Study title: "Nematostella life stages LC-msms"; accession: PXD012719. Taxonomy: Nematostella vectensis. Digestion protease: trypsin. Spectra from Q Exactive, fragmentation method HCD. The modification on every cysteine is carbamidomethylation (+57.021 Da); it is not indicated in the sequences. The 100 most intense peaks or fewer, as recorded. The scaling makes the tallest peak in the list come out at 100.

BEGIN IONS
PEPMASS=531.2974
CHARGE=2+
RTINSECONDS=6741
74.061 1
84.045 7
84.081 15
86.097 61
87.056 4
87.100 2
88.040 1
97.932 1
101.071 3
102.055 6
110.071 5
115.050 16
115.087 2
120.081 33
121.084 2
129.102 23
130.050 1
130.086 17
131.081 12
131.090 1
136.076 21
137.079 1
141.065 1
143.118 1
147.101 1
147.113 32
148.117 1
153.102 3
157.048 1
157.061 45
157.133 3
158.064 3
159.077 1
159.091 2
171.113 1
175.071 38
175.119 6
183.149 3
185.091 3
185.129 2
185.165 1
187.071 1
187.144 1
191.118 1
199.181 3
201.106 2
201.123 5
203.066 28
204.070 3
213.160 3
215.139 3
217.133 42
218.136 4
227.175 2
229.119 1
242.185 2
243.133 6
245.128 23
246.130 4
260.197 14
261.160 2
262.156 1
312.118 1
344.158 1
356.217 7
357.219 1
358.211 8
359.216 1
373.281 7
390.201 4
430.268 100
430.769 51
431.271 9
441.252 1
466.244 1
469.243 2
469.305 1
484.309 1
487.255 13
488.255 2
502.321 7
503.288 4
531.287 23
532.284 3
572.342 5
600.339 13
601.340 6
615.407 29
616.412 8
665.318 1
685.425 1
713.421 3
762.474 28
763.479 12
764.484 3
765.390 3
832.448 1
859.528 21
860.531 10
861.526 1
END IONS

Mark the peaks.
- y1 +K, 147.113
- y2 +L, 260.197
- y3 +L, 373.281
- y4 +E, 502.321
- y5 +L, 615.407
- y6 +F, 762.474
- y7 +P, 859.528
- y7²⁺, 430.268
- b2 +SD, 203.066
- y1-H2O, 129.102
- y1-NH3, 130.086
- y2-H2O, 242.185
- y4-H2O, 484.309
- a2, 175.071
- int LL-CO, 199.181
- int LE-CO, 215.139
- int PF-CO, 217.133
- int LL, 227.175
- int LE, 243.133
- int PF, 245.128
- int FL, 261.160
- int LEL, 356.217
- int PFL, 358.211
- int FLE, 390.201
- int LELL, 469.305
- int PFLE, 487.255
- int FLEL, 503.288
- int PFLEL, 600.339
- int PFLELL, 713.421
- Imm-E-H2O, 84.045
- Imm-K-NH3, 84.081
- Imm-L/I, 86.097
- Imm-D, 88.040
- Imm-E, 102.055
- Imm-F, 120.081
- Imm-L/I+i, 87.100
- Imm-F+i, 121.084
- y1-NH3+i, 131.090
- y1+i, 148.117
- b2+i, 204.070
- int PF-CO+i, 218.136
- int PF+i, 246.130
- int LEL+i, 357.219
- int PFL+i, 359.216
- y7²⁺+i, 430.769
- y7²⁺+2i, 431.271
- int PFLE+i, 488.255
- int PFLEL+i, 601.340
- y5+i, 616.412
- y6+i, 763.479
- y6+2i, 764.484
- y7+i, 860.531

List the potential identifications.
SDPFLELLK
Confidence: 99%

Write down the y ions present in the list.
y1, y2, y3, y4, y5, y6 and y7.

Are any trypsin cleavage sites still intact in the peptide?
Zero missed sites.

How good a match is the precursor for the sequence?
m/z calculated: 531.2975. Resulting error: -0.2 ppm.